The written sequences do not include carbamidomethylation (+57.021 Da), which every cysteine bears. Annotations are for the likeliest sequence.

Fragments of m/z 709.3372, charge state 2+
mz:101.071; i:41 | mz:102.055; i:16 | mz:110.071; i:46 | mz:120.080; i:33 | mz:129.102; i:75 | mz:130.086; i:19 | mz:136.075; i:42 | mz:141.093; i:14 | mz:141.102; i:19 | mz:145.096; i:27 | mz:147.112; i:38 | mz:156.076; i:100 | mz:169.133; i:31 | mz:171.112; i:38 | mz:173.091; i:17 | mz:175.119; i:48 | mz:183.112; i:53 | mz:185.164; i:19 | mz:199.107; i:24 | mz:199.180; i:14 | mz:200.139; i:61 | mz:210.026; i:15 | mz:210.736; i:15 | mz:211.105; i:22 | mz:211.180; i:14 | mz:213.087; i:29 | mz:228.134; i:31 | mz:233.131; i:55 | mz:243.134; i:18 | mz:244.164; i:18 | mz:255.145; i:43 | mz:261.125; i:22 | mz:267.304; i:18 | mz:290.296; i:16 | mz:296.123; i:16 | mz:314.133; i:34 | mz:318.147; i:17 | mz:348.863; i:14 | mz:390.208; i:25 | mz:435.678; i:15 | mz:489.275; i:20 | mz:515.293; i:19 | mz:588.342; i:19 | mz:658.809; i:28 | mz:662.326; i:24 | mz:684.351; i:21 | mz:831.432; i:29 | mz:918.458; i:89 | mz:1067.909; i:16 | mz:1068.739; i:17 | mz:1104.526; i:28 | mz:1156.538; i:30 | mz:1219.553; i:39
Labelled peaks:
175.119,y1 +R
390.208,y3 +SQ
489.275,y4 +V
588.342,y5 +V
831.432,y7 +NE
918.458,y8 +S
1104.526,y9 +W
1219.553,y10 +D
658.809,y11^2+ +P
199.107,b2 +TP
314.133,b3 +D
296.123,b3-H2O
171.112,a2
101.071,imm. Q
102.055,imm. E
Peptide matches:
1) TPDWSNEVVSQR, 0.99
Chemical formula: C60H92N18O22 | Calculated mass: 1416.6634 Da | Precursor mass error: -2.5 ppm | Explained intensity: 31% | Bond coverage: 9 of 11 | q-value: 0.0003 | Organism: Marchantia polymorpha

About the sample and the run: Species sampled: Marchantia polymorpha. The sample: run type: fraction series; material: thallus with rhizoids; pooled conditions: Tak-1, Tak-2, Mpfer-1, Mpmri-1; extract: strong cation exchange fractionation; fraction: SCX fraction 6. For digestion, trypsin was used. The mass spectrometer used was Q Exactive Plus, with HCD as the fragmentation method.